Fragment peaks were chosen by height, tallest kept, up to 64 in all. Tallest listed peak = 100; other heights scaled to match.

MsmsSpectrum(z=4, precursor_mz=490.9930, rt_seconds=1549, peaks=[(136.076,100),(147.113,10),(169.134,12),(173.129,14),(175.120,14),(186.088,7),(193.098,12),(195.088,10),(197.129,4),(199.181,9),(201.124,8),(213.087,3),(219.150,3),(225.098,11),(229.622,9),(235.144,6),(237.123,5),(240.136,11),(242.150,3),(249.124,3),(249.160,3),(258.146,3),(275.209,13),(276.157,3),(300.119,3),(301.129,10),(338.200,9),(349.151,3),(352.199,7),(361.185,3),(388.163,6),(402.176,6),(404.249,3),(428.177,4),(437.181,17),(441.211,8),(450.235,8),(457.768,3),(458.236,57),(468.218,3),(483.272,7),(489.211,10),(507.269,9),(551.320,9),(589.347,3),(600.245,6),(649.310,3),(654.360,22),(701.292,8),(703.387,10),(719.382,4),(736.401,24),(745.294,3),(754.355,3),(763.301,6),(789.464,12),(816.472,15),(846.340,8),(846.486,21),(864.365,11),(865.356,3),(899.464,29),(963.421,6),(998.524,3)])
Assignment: VTYHSPDYVYGQFEKK
Confidence in the match: high, 99%
Monoisotopic mass: 1959.9367 Da
Precursor mass error: +3.2 ppm
Matched intensity: 41%
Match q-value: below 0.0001
Residues whose order the peaks leave open: V1-T2, Y3-Y8, G11-Q12
Assigned peaks: 136.076 immonium Y; 147.113 y1; 173.129 a2; 201.124 b2; 275.209 y2; 300.119 int. SPD; 349.151 int. YGQ; 388.163 int. YHS; 402.176 int. TYH; 404.249 y3; 437.181 int. HSPD; 450.235 y7++; 489.211 int. TYHS; 551.320 y4; 736.401 y6; 899.464 y7; 963.421 b8; 998.524 y8

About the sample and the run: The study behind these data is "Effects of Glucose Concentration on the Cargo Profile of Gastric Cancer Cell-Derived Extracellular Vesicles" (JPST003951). Biological source: Mus musculus. Recorded for this sample: strain: GAN-KP gastric cancer cells; material: extracellular vesicles from conditioned medium. Proteolysis was carried out with trypsin. Instrument = Q Exactive.